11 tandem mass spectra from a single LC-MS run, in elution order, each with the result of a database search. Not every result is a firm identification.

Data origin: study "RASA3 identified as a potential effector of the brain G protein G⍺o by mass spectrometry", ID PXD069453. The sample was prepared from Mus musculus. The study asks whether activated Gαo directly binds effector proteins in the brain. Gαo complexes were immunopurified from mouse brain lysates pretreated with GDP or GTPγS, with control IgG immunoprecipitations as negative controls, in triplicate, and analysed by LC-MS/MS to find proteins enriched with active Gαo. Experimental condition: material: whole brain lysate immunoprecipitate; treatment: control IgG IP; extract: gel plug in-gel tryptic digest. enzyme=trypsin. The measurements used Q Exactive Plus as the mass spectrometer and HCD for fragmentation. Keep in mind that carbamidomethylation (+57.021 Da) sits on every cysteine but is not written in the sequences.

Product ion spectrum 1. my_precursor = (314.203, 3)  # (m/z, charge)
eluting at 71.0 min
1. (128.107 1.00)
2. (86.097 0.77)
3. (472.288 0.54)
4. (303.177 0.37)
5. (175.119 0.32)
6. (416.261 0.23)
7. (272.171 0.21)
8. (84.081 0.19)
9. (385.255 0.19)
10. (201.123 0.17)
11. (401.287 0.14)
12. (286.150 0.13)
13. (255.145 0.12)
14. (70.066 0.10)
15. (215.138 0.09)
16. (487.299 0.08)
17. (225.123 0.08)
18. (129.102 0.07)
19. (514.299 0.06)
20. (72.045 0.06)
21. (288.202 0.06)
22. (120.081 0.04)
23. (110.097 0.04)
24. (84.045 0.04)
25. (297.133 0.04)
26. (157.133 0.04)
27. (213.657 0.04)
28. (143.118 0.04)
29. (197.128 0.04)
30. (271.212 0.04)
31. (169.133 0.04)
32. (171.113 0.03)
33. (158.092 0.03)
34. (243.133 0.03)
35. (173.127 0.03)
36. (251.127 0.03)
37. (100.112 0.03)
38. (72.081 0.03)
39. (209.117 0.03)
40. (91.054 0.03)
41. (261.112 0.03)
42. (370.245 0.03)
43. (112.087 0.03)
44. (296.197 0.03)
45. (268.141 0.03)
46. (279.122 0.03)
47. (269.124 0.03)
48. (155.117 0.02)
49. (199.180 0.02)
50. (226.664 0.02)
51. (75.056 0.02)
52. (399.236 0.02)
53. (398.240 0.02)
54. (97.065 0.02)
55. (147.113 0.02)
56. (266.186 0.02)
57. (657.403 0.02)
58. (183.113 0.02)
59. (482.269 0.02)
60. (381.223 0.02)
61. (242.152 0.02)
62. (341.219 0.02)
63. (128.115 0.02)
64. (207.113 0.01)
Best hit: [Acetyl]-LKGLALQR
Confidence: highly likely
Modified residues: acetylation on the N-terminus; Taxon: Mus musculus
Assigned peaks: 84.045 [Q-NH3 immonium], 84.081 [K-NH3 immonium], 86.097 [L/I immonium], 112.087 [R-NH3 immonium], 128.107 [a1], 158.092 [y1-NH3], 171.113 [b3 2+], 175.119 [y1], 242.152 [int LQ], 266.186 [b2-H2O], 286.150 [y2-NH3], 303.177 [y2], 341.219 [b3], 370.245 [int KGLA], 399.236 [y3-NH3], 416.261 [y3], 487.299 [y4], 657.403 [y6]

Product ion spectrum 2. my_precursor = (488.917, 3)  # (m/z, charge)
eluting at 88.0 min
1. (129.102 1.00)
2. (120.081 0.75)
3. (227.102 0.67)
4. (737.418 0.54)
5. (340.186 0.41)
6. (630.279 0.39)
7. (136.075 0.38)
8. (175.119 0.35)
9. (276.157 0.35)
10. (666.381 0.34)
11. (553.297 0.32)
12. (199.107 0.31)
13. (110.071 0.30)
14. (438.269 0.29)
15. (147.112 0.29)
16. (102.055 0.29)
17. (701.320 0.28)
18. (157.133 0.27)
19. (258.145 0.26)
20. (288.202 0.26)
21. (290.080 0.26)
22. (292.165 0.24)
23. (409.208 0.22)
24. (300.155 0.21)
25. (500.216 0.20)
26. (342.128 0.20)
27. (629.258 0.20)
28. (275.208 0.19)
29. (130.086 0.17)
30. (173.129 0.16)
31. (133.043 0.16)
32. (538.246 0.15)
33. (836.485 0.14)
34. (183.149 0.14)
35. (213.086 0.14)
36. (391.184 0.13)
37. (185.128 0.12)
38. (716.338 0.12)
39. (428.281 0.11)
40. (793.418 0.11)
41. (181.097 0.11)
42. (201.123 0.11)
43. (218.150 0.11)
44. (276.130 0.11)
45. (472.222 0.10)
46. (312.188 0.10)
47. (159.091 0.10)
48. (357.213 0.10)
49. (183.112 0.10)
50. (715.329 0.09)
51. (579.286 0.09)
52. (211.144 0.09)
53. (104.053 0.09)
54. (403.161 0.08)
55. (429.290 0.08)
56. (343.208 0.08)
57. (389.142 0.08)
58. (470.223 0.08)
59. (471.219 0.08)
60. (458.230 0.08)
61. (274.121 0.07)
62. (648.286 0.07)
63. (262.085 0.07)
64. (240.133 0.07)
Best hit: [Delta:H(2)C(2)]-EAICEVALDYKK
Confidence: highly likely
Modified residues: an acetaldehyde adduct on the N-terminus; Taxon: Mus musculus
Assigned peaks: 102.055 [E immonium], 129.102 [y1-H2O], 130.086 [y1-NH3], 133.043 [C(cam) immonium], 136.075 [Y immonium], 147.112 [y1], 199.107 [a2], 227.102 [b2], 275.208 [y2], 300.155 [int EVA], 312.188 [a3], 340.186 [b3], 403.161 [int ICE], 438.269 [y3], 472.222 [a4], 500.216 [b4], 553.297 [y4], 629.258 [b5], 666.381 [y5], 737.418 [y6], 836.485 [y7]

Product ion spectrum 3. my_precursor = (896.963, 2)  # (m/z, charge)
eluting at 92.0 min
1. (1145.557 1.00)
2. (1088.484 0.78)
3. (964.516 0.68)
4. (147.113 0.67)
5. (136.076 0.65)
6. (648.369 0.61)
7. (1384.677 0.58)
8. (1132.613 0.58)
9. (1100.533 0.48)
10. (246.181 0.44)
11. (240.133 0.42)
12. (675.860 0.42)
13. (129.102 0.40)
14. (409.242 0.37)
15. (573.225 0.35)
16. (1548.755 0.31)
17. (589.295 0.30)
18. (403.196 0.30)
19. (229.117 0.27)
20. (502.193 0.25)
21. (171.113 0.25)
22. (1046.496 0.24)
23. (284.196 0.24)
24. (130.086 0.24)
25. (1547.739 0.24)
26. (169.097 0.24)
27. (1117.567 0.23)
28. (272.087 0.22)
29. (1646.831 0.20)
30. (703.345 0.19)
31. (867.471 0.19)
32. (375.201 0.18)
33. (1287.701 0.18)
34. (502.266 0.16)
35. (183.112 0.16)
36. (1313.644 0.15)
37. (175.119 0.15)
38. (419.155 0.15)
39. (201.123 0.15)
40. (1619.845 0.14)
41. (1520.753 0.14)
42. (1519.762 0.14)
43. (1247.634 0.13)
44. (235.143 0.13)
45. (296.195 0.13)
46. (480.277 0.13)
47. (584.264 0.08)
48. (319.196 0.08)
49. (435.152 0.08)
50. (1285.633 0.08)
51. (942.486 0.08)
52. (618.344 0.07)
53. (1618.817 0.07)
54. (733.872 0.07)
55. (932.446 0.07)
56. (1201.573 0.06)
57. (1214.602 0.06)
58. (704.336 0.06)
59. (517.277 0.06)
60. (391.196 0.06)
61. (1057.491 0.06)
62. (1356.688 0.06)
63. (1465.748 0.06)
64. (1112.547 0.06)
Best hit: VEVN[Deamidated]DRQGFVPAAYVK
Confidence: highly likely
Modified residues: deamidation on N4; Taxon: Mus musculus
Assigned peaks: 129.102 [y1-H2O], 130.086 [y1-NH3], 136.076 [Y immonium], 147.113 [y1], 169.097 [int PA], 201.123 [a2], 229.117 [b2], 240.133 [int PAA], 246.181 [y2], 403.196 [int PAAY], 409.242 [y3], 480.277 [y4], 502.266 [int PAAYV], 618.344 [y11 2+], 648.369 [y6], 675.860 [y12 2+], 1046.496 [b9], 1145.557 [b10], 1313.644 [b12], 1356.688 [a13], 1384.677 [b13], 1465.748 [y13], 1547.739 [b14], 1548.755 [b14 M+1], 1618.817 [a15], 1646.831 [b15]

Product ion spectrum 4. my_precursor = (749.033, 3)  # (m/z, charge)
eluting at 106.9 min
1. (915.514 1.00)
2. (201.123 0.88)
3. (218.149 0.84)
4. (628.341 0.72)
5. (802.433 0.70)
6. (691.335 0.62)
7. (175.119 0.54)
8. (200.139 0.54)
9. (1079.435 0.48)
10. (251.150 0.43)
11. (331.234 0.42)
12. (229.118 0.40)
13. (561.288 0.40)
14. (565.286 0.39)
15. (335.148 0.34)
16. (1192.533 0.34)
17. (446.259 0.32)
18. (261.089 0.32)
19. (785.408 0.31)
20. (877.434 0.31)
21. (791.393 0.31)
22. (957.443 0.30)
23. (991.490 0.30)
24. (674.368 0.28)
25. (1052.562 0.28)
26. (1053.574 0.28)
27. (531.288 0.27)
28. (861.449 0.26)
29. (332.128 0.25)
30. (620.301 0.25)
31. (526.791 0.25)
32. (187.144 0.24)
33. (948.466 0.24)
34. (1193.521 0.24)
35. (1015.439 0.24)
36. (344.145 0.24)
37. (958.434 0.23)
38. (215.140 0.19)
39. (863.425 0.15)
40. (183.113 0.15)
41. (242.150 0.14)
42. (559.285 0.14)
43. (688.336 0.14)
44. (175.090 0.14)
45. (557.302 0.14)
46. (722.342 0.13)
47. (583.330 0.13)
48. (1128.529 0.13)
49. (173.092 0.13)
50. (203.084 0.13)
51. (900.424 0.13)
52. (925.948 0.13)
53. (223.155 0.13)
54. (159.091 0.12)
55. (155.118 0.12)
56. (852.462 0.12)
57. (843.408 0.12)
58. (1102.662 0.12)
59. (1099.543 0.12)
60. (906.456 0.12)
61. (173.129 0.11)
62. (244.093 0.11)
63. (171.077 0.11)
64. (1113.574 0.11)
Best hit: KAMEVEM[Oxidation]EDLHLQIDDIAK selected as M+1
Confidence: almost certain
Modified residues: oxidation on M7; Taxon: Mus musculus
Assigned peaks: 175.090 [int AM-CO], 183.113 [b2-NH3], 200.139 [b2], 201.123 [y2-NH3], 203.084 [int AM], 218.149 [y2], 223.155 [int LH-CO], 229.118 [int EV], 242.150 [int LQ], 251.150 [int LH], 261.089 [int ME], 331.234 [y3], 332.128 [int AME], 344.145 [int IDD], 446.259 [y4], 526.791 [y9 2+], 559.285 [b5], 561.288 [y5], 583.330 [y10 2+], 674.368 [y6], 688.336 [b6], 785.408 [y7-NH3], 802.433 [y7], 843.408 [y14 2+], 915.514 [y8], 948.466 [y16-H2O 2+], 957.443 [b16 2+], 1015.439 [b9-CH4SO], 1052.562 [y9], 1053.574 [y9 M+1], 1079.435 [b9], 1128.529 [b10-CH4SO], 1192.533 [b10]

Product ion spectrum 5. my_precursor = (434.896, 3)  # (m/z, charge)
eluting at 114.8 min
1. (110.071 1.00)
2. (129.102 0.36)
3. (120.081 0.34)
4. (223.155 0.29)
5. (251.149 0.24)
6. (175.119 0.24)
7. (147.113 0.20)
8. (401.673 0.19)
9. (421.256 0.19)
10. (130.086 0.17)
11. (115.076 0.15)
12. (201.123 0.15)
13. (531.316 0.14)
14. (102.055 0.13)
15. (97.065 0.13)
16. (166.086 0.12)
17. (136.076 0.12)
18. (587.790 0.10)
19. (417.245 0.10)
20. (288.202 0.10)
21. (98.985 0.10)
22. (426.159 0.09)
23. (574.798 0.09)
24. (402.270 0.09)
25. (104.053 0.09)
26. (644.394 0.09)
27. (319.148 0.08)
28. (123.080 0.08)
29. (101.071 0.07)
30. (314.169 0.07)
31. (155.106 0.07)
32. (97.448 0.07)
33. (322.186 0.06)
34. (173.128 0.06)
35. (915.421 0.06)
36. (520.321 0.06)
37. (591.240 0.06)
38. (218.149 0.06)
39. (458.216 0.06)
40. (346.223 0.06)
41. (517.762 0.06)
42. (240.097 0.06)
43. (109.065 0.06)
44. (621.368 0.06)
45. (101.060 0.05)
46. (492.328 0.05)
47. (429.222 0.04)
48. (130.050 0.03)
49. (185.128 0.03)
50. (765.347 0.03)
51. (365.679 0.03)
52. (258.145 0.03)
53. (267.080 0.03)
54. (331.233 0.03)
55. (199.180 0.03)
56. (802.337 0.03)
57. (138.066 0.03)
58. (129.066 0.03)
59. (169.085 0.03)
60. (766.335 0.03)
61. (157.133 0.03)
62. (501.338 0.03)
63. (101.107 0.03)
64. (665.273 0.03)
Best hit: HLLGVEDLLQK + a calcium ion in place of two protons (+37.947 Da) (site open)
Confidence: highly likely
Taxon: Mus musculus
Assigned peaks: 101.071 [Q immonium], 101.107 [K immonium], 102.055 [E immonium], 110.071 [H immonium], 129.102 [y1-H2O], 130.086 [y1-NH3], 147.113 [y1], 223.155 [a2], 251.149 [b2], 258.145 [y2-NH3], 319.148 [y5-NH3 2+], 346.223 [b3-H2O], 401.673 [b7 2+], 421.256 [b4], 429.222 [precursor-NH3 3+], 458.216 [b8 2+], 492.328 [a5], 501.338 [y4], 517.762 [y9-H2O 2+], 520.321 [b5], 574.798 [y10-NH3 2+], 765.347 [y6-H2O], 802.337 [b7], 915.421 [b8]

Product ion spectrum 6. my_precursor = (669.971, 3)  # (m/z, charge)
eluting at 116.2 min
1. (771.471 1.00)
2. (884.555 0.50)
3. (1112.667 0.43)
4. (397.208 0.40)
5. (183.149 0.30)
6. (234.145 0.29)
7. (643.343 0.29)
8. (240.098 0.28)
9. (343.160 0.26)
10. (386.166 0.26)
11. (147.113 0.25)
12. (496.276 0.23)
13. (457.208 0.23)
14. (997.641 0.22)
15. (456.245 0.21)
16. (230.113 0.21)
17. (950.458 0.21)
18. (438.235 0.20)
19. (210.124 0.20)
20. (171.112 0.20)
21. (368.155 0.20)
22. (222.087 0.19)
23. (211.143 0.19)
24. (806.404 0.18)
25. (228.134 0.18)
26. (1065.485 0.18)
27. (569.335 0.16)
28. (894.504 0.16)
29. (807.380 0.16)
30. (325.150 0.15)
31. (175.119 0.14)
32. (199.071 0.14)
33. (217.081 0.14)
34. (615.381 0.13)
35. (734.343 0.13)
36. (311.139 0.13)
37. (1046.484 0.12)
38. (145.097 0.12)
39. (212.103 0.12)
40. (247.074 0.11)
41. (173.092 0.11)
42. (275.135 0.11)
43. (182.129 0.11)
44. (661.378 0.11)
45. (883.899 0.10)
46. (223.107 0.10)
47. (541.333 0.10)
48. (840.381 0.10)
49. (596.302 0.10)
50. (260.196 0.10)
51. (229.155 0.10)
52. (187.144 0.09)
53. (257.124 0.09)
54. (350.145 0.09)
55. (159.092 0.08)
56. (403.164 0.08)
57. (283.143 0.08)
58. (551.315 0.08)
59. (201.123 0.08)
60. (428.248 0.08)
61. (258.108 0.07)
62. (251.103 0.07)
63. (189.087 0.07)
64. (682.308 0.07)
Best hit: [Acetyl]-NTQPIMDTDGSYFVYSK
Confidence: highly likely
Modified residues: acetylation on the N-terminus
Assigned peaks: 147.113 [y1], 230.113 [a2], 234.145 [y2], 240.098 [b2-H2O], 258.108 [b2], 368.155 [b3-H2O], 386.166 [b3], 397.208 [y3], 457.208 [int PIMD], 496.276 [y4], 596.302 [b5], 643.343 [y5], 806.404 [y6], 950.458 [y8], 1065.485 [y9]

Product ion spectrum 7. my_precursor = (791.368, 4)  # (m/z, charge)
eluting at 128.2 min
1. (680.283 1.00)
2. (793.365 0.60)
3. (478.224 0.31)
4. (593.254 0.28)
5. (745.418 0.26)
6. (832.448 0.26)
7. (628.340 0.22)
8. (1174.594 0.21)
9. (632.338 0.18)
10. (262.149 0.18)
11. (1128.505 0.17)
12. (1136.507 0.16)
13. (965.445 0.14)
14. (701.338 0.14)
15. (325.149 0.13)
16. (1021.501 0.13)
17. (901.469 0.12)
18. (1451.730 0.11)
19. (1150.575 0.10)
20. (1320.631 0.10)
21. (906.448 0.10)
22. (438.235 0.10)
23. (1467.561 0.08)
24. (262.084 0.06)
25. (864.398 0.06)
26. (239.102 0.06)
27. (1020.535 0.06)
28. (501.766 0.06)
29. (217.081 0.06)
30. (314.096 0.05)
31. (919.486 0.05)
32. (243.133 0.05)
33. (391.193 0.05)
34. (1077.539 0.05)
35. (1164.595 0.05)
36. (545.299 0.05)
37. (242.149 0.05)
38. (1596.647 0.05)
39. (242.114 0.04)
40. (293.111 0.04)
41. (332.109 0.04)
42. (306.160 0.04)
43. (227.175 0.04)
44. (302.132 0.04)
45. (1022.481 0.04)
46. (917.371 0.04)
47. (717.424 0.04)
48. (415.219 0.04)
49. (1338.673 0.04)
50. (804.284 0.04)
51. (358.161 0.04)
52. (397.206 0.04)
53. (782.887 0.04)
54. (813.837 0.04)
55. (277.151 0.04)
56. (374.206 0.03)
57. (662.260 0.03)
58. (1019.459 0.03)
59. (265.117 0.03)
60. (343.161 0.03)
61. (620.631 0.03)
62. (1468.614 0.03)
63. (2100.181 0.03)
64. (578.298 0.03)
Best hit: RLSTSSLSSTGSSSLLEDSEDDLLSDSESR selected as M+2
Confidence: almost certain
Modified residues: none; Taxon: Mus musculus
Assigned peaks: 217.081 [int SE], 227.175 [int LL], 243.133 [int LE], 262.149 [y2], 314.096 [int EDS-H2O], 332.109 [int EDS], 358.161 [int LED], 391.193 [y3], 478.224 [y4], 501.766 [b10-H2O 2+], 545.299 [b5], 593.254 [y5], 632.338 [b6], 680.283 [y6], 717.424 [a7], 745.418 [b7], 793.365 [y7], 832.448 [b8], 901.469 [b9-H2O], 906.448 [y8], 919.486 [b9], 1020.535 [b10], 1077.539 [b11], 1136.507 [y10], 1164.595 [b12], 1320.631 [b14-H2O], 1451.730 [b15], 1596.647 [y14]

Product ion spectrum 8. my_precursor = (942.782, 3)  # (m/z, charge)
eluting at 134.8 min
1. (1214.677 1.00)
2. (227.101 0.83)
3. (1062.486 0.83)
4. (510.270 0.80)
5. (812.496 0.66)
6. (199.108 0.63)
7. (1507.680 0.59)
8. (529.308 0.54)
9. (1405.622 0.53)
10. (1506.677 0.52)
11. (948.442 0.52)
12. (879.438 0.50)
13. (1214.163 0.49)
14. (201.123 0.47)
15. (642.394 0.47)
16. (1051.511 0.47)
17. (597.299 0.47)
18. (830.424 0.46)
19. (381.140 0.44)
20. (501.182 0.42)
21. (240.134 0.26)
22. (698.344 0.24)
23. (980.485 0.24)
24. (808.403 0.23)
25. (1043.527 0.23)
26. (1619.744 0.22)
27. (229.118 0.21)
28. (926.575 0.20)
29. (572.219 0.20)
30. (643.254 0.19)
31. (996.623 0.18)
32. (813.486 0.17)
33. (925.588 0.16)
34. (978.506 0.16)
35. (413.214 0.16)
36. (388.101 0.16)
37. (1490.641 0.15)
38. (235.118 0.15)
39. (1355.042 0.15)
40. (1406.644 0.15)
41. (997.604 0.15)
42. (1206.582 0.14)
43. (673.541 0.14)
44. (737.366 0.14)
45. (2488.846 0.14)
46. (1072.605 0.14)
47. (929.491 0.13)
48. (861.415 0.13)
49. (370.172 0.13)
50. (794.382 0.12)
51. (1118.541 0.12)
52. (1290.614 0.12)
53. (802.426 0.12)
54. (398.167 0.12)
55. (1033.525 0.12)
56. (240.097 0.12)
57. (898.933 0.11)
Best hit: VEKDSTGLVNYLTDDLNSYTSPHEK selected as M+1
Confidence: more likely than not
Could also be: VEKDSTGLVN[Deamidated]YLTDDLNSYTSPHEK (less likely)
Taxon: Mus musculus
Assigned peaks, assuming the first: 201.123 [a2], 229.118 [b2], 413.214 [y3], 510.270 [y4], 597.299 [y5], 698.344 [y6], 802.426 [a8], 830.424 [b8], 861.415 [y7], 929.491 [b9], 948.442 [y8], 1043.527 [b10], 1062.486 [y9], 1206.582 [b11], 1290.614 [y11], 1405.622 [y12], 1506.677 [y13], 1507.680 [y13 M+1], 1619.744 [y14]

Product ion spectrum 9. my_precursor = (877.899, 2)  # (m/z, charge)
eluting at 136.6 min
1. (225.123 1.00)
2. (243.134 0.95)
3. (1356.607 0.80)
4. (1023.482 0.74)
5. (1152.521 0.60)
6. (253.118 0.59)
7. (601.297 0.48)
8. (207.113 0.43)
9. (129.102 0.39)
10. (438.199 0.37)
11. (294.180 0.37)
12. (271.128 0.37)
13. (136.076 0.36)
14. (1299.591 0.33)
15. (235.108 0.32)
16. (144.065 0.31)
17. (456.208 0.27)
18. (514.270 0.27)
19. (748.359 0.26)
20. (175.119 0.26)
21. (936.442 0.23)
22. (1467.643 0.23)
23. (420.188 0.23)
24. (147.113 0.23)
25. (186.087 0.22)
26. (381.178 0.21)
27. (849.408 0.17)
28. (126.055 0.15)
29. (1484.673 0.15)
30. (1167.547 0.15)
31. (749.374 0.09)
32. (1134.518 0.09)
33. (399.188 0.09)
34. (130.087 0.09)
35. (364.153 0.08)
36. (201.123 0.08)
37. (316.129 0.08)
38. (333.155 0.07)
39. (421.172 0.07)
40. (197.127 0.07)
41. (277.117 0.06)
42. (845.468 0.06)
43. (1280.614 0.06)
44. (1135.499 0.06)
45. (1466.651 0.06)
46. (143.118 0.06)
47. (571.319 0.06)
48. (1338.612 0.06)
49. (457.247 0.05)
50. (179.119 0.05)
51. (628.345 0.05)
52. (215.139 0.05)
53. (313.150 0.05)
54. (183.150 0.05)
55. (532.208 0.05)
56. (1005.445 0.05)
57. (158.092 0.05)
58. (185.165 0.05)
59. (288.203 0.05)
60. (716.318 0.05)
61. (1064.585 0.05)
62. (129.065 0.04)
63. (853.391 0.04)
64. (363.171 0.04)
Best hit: [Acetyl]-EVQGFESSTFSGYFK
Confidence: less likely
Assigned peaks: 129.102 [y1-H2O], 130.087 [y1-NH3], 136.076 [Y immonium], 144.065 [a1], 147.113 [y1], 158.092 [int QG-CO], 186.087 [int QG], 207.113 [int FS-CO], 235.108 [int FS], 243.134 [a2], 253.118 [b2-H2O], 271.128 [b2], 277.117 [int FE], 294.180 [y2], 333.155 [int QGF], 364.153 [int FES], 381.178 [b3-H2O], 399.188 [b3], 421.172 [int GFES], 438.199 [b4-H2O], 456.208 [b4], 457.247 [y3], 514.270 [y4], 601.297 [y5], 748.359 [y6], 849.408 [y7], 936.442 [y8], 1023.482 [y9], 1134.518 [y10-H2O], 1135.499 [y10-NH3], 1152.521 [y10], 1299.591 [y11], 1338.612 [y12-H2O], 1356.607 [y12], 1466.651 [y13-H2O], 1467.643 [y13-NH3], 1484.673 [y13]

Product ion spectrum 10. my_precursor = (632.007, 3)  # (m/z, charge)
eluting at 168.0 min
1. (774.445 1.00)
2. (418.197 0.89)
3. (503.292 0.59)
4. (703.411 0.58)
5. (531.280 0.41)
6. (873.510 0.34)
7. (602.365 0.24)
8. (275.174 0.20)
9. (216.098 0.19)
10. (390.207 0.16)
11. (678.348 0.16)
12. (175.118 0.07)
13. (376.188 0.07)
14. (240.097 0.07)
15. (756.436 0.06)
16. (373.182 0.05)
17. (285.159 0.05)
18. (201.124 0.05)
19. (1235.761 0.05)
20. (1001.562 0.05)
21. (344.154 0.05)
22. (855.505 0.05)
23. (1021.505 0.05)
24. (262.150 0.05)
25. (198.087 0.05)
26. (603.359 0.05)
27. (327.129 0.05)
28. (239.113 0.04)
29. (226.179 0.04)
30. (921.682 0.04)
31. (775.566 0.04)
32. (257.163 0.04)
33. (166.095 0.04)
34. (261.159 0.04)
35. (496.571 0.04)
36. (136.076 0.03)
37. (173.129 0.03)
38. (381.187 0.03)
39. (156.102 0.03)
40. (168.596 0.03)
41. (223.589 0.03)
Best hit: [Acetyl]-LFDIFSQQVATVIQSR
Confidence: highly likely
Modified residues: acetylation on the N-terminus; Taxon: Mus musculus
Assigned peaks: 156.102 [b1], 173.129 [int TV-CO], 175.118 [y1], 198.087 [int SQ-H2O], 201.124 [int TV], 216.098 [int SQ], 261.159 [int IF], 262.150 [y2], 275.174 [a2], 285.159 [b2-H2O], 344.154 [int SQQ], 373.182 [y3-NH3], 376.188 [int FDI], 390.207 [y3], 418.197 [b3], 503.292 [y4], 531.280 [b4], 602.365 [y5], 678.348 [b5], 703.411 [y6], 756.436 [y7-H2O], 774.445 [y7], 855.505 [y8-H2O], 873.510 [y8], 1001.562 [y9], 1021.505 [b8]

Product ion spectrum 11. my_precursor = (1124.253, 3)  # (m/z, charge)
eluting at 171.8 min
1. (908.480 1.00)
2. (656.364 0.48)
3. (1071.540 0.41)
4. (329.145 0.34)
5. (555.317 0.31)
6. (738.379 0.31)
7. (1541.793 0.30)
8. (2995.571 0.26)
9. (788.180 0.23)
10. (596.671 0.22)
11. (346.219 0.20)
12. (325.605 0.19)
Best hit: NVDLLTPLASQLTYEGLIDEIYGIQNSYVK selected as M+1
Confidence: about even
Assigned peaks: 329.145 [b3], 555.317 [b5], 656.364 [b6], 738.379 [y6], 908.480 [y8], 1071.540 [y9], 1541.793 [y13]